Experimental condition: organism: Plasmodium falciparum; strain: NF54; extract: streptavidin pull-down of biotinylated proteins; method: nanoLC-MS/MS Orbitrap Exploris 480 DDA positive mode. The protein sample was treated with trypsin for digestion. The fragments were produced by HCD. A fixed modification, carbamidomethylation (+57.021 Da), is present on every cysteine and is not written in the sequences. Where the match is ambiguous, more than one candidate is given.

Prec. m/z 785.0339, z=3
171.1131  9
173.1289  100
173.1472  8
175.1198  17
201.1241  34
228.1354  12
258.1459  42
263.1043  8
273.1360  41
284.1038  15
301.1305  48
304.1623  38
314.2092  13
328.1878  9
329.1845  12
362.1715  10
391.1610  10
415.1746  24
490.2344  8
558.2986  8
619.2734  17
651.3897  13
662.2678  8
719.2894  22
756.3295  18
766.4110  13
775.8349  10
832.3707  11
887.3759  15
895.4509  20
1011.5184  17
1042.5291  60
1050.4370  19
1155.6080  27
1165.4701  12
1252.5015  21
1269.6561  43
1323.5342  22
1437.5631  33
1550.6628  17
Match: SLGAFDVLLNASDYMHAEDER - 99%
Precursor mass error: +4.5 ppm | Explained intensity: 65% | Backbone bonds with an ion: 15 of 20 | Precursor neutral mass: 2352.080 Da
Explained peaks: 171.11 int. LG; 173.13 a2; 175.12 y1; 201.12 b2; 228.14 int. LN; 258.15 b3; 263.10 int. FD; 301.13 y5-H2O++; 304.16 y2; 328.19 int. DVL; 329.18 b4; 362.17 int. FDV; 391.16 int. GAFD; 619.27 y5; 662.27 y11++; 719.29 y12++; 756.33 y6; 775.83 y13++; 832.37 y14++; 887.38 y7; 1050.44 y8; 1165.47 y9; 1252.50 y10; 1323.53 y11; 1437.56 y12; 1550.66 y13
Looks chimeric with: NWNIFEDSLLYR, charge 2, m/z 785.39; its peaks: 415.17 b3; 651.39 y5; 766.41 y6; 895.45 y7; 1042.53 y8; 1155.61 y9; 1269.66 y10